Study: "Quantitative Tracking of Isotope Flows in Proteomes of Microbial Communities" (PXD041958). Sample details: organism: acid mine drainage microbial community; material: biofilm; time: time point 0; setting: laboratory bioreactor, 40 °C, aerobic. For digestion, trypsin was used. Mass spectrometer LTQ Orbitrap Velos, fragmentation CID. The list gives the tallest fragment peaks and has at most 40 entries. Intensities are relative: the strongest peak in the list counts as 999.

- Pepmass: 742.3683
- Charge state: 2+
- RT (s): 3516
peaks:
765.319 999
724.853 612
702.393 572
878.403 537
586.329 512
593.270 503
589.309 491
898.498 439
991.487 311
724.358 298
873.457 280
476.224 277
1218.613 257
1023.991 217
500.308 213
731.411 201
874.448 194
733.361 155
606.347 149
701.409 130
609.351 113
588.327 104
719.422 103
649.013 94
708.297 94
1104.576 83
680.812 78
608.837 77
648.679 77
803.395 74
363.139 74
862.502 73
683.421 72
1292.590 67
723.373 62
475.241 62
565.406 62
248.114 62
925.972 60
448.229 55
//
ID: QHNLLIGDSMAER, confident
Modified residues: none | Explained intensity: 60% | Bond coverage: 7 of 12 | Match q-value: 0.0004 | Stretches of unproven order: Q1-H2, S9-R13
Peak labels: b2-H2O 248.114; b3-NH3 363.139; b4-H2O 475.241; b4-NH3 476.224; b5-H2O 588.327; b5-NH3 589.309; y5 593.270; b6-H2O 701.409; b6-NH3 702.393; y6 708.297; b6 719.422; precursor-H2O++ 733.361; y7 765.319; b8-H2O 873.457; b8-NH3 874.448; y8 878.403; y9 991.487; y10 1104.576; y11 1218.613; b12-NH3 1292.590